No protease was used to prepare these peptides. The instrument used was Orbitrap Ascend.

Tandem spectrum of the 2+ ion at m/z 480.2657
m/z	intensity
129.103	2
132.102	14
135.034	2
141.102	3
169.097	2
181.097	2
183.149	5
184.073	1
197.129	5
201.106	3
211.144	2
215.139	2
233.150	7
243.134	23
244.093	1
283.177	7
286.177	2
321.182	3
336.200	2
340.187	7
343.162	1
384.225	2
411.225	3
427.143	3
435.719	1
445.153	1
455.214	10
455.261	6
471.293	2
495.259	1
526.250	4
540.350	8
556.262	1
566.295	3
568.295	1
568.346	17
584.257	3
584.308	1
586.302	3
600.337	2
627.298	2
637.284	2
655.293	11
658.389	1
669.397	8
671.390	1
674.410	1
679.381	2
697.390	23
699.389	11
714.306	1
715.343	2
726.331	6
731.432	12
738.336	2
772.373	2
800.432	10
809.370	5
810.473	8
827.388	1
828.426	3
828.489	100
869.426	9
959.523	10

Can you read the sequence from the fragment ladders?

Charge 2+ and m/z 480.2657 put the neutral mass of the precursor at 958.517 Da.

From a start of water plus a proton (19.018), the y ions read from the C-terminal end:
y1 132.102: +113.084 = L/I
y(n) 674.410: +542.308 = an unread stretch
y(n) 731.432: +57.022 = G
y(n) 828.489: +97.057 = P
Delta (MH+ - last y): 131.04 = M

b ions, from the N-terminus, starting at a proton (1.007):
b(n) 586.302: +585.295 = an unread stretch
b(n) 699.389: +113.087 = L/I
b(n) 828.426: +129.037 = E
Step from the last b ion to MH+ less water: 113.09 = L/I

Across the two ladders, b 586.302 to the complement of y 674.410: 300.18 = an unread stretch

Combined: MPG{300.18}LEL. These steps give only the mass of each gap. L is written for L/I.

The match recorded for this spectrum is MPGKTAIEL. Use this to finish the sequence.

300.18 Da is KTA, whose residues add up to 300.180.
Peptide mass: 958.516 Da (calculated).

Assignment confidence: 0.99
Marked peaks: {"132.102": "y(1)+", "674.410": "y(6)+", "731.432": "y(7)+", "828.489": "y(8)+", "586.302": "b(6)+", "699.389": "b(7)+", "828.426": "b(8)+", "243.134": "y(2)-H2O+", "810.473": "y(8)-H2O+", "568.295": "b(6)-H2O+", "201.106": "a(2)+", "671.390": "a(7)+", "800.432": "a(8)+", "959.523": "parent+", "283.177": "internal PGK", "286.177": "internal TAI", "384.225": "internal PGKT", "455.261": "internal PGKTA", "568.346": "internal PGKTAI"}
Apparently also in the isolation window: APLEDEATL (2+, m/z 479.74): b(2)+ 169.097, y(2)+ 233.150, b(4)+ 411.225, b(5)+ 526.250, b(6)+ 655.293, b(7)+ 726.331